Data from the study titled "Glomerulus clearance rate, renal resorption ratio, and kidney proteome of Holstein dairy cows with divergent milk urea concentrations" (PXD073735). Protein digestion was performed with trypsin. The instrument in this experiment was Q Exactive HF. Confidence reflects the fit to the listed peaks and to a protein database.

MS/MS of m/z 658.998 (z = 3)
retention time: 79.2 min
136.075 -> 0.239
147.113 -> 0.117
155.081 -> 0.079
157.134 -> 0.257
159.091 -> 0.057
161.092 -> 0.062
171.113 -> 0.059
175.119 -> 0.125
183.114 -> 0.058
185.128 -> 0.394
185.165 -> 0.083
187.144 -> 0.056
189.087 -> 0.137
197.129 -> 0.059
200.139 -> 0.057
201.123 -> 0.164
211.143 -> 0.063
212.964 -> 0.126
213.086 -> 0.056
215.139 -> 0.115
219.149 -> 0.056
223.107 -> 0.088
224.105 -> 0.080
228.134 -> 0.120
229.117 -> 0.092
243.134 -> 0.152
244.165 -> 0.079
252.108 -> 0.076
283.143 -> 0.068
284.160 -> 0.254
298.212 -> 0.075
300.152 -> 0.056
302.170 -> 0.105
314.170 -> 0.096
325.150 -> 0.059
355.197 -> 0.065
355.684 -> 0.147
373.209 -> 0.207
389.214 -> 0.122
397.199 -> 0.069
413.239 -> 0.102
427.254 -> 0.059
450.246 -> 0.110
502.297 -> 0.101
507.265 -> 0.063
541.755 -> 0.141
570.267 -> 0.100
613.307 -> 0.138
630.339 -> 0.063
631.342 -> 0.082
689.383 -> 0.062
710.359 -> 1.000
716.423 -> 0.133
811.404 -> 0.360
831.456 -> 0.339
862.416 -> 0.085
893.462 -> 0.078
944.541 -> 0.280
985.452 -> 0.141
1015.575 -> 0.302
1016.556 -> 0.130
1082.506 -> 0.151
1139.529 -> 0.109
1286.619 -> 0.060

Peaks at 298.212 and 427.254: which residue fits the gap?
For a gap of 129.042, the match is glutamate (E), with residue mass 129.043.

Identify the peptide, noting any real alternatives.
{"LALEVYFGPC(+71.04)TPYQFR": "99%"}

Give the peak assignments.
ion	m/z
Y immonium	136.075
internal GP	155.081
a2+	157.134
y1+	175.119
b2+	185.128
internal EV-CO	201.123
internal LE-CO	215.139
internal EV	229.117
internal LE	243.134
b3+	298.212
internal ALE	314.170
y5++	355.684
y6-H2O++	397.199
internal ALEV	413.239
b4+	427.254
y3+	450.246
y8++	541.755
y9++	570.267
y4+	613.307
b6+	689.383
y5+	710.359
y6+	811.404
y7+	985.452
y8+	1082.506
y9+	1139.529